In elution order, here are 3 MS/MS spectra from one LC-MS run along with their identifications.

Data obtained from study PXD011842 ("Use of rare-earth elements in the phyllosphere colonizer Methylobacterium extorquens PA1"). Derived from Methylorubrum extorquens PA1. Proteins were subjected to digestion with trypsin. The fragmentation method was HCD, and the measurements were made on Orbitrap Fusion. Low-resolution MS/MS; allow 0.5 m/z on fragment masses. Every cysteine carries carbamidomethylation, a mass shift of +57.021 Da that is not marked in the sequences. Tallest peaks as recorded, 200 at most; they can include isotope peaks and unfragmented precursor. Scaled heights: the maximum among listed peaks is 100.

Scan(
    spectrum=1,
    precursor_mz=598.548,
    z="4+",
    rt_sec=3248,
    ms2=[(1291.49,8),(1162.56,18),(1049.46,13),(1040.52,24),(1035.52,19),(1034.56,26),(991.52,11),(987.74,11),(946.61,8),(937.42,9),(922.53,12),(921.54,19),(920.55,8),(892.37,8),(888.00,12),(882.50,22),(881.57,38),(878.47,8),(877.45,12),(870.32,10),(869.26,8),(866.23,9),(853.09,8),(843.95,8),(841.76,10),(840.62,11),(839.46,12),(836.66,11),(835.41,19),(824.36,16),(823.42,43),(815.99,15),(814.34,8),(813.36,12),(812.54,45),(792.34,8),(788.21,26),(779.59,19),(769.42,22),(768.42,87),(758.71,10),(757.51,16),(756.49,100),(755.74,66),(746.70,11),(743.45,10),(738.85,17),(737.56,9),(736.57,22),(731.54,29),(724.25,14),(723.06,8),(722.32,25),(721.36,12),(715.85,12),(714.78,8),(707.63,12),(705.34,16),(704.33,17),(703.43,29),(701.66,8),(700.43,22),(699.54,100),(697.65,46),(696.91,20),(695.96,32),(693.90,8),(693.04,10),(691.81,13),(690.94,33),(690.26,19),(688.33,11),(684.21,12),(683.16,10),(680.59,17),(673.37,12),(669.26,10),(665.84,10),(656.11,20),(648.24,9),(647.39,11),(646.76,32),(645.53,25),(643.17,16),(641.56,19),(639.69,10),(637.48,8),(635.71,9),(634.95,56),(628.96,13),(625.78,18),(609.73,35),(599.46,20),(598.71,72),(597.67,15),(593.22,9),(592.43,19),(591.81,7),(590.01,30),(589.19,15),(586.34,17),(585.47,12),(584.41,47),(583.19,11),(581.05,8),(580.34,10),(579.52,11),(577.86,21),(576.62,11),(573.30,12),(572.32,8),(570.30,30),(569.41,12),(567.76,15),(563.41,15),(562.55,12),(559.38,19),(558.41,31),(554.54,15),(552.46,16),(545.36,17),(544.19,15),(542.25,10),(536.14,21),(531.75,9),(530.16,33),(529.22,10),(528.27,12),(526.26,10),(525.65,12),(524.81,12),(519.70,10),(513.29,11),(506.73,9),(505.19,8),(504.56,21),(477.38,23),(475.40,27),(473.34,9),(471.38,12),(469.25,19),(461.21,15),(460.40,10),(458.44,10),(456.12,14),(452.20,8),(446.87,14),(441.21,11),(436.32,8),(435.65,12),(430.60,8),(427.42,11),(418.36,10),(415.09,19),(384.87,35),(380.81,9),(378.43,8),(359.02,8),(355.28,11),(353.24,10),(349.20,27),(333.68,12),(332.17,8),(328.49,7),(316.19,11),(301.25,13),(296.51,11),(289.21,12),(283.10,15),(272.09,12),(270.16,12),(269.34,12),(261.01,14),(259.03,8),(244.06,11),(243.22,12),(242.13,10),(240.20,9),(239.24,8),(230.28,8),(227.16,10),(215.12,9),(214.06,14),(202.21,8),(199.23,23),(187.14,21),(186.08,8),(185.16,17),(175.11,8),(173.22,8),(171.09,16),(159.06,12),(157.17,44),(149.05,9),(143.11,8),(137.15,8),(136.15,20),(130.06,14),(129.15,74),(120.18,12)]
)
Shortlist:
  ALKPDGGELLEERLDYDQKDS	99%
Calculated mass: 2390.1601 Da
Interpreted peaks: 136.15 is imm. Y, 157.17 is a2+ or b3++, 175.11 is y3++, 185.16 is b2+, 332.17 is y3-NH3+, 349.20 is y3+, 378.43 is y6++, 384.87 is b8++, 477.38 is y4+, 562.55 is b11++, 570.30 is y9++, 592.43 is y5+, 634.95 is y10++, 695.96 is b13-H2O++, 699.54 is y11++, 755.74 is y12++, 768.42 is b8+, 769.42 is b8+ iso1, 812.54 is y13++, 870.32 is y7+, 881.57 is b9+, 882.50 is b9+ iso1, 991.52 is y17++

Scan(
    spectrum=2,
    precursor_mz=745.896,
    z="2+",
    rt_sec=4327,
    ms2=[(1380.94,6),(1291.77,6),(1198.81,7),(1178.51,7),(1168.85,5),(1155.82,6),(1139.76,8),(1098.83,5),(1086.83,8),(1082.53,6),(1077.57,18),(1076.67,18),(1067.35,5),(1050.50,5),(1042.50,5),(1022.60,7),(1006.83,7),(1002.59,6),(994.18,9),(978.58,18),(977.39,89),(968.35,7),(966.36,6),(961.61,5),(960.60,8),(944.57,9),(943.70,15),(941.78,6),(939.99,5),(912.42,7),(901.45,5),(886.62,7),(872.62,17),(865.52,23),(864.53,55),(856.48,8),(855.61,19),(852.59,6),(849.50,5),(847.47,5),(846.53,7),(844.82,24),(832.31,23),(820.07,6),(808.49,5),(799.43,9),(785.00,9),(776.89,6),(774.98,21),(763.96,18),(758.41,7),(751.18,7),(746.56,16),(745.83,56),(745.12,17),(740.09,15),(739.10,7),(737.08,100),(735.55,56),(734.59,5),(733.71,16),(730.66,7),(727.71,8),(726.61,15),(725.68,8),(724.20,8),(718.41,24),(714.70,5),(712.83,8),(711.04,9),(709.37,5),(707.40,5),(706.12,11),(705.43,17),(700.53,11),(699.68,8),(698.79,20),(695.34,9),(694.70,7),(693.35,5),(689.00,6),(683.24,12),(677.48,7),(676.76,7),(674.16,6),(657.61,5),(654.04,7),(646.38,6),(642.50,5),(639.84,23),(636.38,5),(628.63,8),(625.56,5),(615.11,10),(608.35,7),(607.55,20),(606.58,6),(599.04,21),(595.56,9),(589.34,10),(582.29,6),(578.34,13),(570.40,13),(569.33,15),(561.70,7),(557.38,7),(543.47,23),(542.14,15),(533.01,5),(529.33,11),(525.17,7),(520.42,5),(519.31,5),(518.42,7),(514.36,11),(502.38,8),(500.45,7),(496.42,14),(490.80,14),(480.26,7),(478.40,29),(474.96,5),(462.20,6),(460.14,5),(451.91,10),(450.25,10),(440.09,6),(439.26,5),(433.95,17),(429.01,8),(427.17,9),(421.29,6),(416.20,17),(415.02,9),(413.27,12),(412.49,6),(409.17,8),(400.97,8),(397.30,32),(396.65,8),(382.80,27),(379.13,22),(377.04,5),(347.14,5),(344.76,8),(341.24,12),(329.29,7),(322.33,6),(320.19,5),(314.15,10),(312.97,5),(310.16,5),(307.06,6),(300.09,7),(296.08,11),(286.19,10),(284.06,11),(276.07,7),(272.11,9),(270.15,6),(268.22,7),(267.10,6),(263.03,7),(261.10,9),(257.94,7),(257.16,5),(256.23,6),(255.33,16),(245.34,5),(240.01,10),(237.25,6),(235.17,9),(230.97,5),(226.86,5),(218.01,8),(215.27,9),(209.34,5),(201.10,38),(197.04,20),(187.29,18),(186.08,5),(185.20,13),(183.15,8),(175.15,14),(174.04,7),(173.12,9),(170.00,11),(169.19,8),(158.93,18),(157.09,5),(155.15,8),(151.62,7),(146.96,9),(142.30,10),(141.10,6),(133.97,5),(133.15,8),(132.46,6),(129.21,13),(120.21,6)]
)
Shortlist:
  EALTVLEQEGFVR	99%
Calculated mass: 1489.7777 Da
Interpreted peaks: 120.21 is imm. F, 173.12 is a2+, 175.15 is y1+, 183.15 is b2-H2O+, 201.10 is b2+, 286.19 is a3+, 314.15 is b3+, 397.30 is b4-H2O+, 421.29 is y3+, 478.40 is y4+, 496.42 is b5-H2O+, 514.36 is b5+, 589.34 is y5-H2O+ or y10++, 607.55 is y5+, 718.41 is y6-NH3+, 735.55 is y6+, 737.08 is precursor-H2O++, 846.53 is y7-H2O+, 864.53 is y7+, 865.52 is y7+ iso1, 960.60 is y8-NH3+, 961.61 is y8-NH3+ iso1, 977.39 is y8+, 978.58 is y8+ iso1, 1076.67 is y9+

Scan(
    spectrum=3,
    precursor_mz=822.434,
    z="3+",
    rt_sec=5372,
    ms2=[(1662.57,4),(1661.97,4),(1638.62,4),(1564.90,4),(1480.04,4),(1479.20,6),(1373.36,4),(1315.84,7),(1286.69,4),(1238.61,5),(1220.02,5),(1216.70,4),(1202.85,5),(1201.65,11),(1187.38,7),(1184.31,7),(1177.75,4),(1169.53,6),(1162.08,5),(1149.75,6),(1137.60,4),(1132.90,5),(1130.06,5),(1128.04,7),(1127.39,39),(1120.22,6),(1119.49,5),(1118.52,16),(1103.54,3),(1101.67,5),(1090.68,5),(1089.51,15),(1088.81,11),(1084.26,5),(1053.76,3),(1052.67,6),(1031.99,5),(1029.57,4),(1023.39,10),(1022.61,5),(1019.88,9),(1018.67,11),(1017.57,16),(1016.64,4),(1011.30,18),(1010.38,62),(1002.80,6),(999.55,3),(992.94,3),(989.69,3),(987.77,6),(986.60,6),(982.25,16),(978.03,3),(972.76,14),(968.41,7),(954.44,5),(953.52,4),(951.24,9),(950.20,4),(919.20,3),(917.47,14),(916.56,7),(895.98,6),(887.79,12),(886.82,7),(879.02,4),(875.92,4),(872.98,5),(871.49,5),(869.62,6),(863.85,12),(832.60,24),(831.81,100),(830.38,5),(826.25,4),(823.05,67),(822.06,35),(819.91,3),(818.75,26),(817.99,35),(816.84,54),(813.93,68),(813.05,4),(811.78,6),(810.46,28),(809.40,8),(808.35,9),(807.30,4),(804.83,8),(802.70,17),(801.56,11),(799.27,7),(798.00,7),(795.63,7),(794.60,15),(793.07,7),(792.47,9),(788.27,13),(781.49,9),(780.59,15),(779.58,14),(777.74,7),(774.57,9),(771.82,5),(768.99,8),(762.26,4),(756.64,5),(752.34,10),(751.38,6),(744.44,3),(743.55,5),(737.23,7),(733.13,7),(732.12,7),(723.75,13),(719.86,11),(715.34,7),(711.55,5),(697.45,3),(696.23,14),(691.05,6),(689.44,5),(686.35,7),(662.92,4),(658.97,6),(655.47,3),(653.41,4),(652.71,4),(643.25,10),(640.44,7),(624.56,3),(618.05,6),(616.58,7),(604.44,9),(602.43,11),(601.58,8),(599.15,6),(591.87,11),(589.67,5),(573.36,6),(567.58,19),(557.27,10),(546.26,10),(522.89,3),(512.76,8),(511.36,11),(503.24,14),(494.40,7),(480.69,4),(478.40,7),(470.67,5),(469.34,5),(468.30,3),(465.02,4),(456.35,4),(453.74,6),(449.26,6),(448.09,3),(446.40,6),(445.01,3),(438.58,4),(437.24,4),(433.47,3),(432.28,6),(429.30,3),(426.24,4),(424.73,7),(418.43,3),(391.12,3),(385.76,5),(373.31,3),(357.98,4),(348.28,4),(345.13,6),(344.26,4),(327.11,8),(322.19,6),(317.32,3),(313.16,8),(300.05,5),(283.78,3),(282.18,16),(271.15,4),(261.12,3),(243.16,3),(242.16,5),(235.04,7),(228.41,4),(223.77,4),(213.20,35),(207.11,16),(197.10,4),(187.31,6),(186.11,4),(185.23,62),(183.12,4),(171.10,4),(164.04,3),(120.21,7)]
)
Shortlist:
  LVSFGGNEPSYLLATHYLASIGR	99%
Calculated mass: 2464.2751 Da
Interpreted peaks: 185.23 is a2+, 213.20 is b2+, 282.18 is b3-H2O+, 327.11 is y3-H2O+, 345.13 is y3+, 432.28 is y4+, 503.24 is y5+, 779.58 is y7+, 816.84 is precursor-H2O+++, 831.81 is y15++, 982.25 is b18++, 1010.38 is y19++, 1017.57 is y9+, 1018.67 is y9+ iso1, 1088.81 is y10+, 1127.39 is y21++, 1201.65 is y11+, 1564.90 is y14+, 1661.97 is y15+